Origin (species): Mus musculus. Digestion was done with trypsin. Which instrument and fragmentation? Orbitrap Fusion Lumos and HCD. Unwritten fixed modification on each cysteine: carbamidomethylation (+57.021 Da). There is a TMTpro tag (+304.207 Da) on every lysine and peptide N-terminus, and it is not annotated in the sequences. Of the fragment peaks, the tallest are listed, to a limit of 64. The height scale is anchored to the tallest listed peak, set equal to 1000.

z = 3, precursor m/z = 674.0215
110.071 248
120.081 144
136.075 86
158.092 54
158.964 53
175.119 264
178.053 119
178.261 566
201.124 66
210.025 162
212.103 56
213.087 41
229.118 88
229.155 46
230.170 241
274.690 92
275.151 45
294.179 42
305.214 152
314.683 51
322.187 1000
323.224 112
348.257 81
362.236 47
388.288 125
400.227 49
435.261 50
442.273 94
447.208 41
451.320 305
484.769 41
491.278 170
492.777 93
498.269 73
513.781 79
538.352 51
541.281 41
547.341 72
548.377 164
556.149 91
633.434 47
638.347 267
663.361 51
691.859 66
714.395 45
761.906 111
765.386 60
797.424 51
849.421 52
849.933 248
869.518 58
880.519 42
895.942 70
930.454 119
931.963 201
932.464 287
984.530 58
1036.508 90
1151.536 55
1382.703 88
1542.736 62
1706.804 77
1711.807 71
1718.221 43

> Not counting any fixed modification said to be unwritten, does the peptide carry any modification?
No, there is none to report.

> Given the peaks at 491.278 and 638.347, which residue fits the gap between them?
The difference is 147.069, which corresponds to phenylalanine (F), residue mass 147.068.

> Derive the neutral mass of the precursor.
It is 2019.043 Da, since (m/z − 1.00728) × 3 gives that value.

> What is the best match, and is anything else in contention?
GEFPWDDKDFR - 99%

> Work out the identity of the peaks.
322.187,y2
638.347,b3
175.119,y1
849.933,b9++
491.278,b2
305.214,intact tag
120.081,immonium F
492.777,y5++
1036.508,b6
1382.703,y8
691.859,y8++
765.386,y9++
869.518,y4
1151.536,b7
158.092,y1-NH3
663.361,int. DDK
435.261,y4++
362.236,b1
541.281,y6-H2O++

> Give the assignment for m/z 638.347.
At m/z 638.347 the ion is b3, which denotes the first 3 residues (GEF), charge 1+.

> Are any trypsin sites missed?
1 altogether: after K8.

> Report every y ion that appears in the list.
y1, y2, y4, y5, y8 and y9.